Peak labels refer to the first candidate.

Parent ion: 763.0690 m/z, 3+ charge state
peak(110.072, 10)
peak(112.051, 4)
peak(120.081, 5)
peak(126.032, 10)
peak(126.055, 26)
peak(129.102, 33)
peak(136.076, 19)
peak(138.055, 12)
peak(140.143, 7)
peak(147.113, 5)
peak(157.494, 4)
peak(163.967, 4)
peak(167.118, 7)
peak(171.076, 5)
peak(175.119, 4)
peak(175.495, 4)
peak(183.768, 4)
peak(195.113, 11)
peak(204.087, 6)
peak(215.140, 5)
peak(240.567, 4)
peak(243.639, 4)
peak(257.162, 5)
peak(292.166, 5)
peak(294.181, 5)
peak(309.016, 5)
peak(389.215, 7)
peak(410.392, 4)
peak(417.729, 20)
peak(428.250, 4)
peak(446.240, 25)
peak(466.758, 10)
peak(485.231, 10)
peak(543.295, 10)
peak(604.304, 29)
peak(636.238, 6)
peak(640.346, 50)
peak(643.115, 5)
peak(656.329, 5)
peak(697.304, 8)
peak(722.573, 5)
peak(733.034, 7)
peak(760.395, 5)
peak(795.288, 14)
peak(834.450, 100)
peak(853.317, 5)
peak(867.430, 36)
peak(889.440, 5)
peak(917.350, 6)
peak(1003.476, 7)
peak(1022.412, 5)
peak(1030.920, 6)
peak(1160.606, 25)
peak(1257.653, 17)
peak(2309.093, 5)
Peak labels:
y1 147.113
y9 867.430
y12 1160.606
y13 1257.653
b2 195.113
b3 292.166
b4 389.215
b9 834.450
y1-18 129.102
a2 167.118
PPV internal 294.181
PPPPG internal 446.240
PPPPPG internal 543.295
Plausible peptides: {"PPPPPPPPGPPPPPVPSGPPGNNK picked at isotope +2": "90%"}
Monoisotopic mass: 2284.2004 Da
Share of listed intensity explained: 44%
Protein match: WH2 domain-containing protein (A0A913Y2D7)
Protein's organism: Exaiptasia diaphana

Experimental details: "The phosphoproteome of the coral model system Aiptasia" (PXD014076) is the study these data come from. The sample was sourced from Exaiptasia diaphana. Conditions of this sample: material: whole anemones; extract: TiO2 phosphopeptide enrichment after high pH fractionation. Peptides were generated by digestion with trypsin. Charge deconvolution was applied to those fragments whose charge was readable.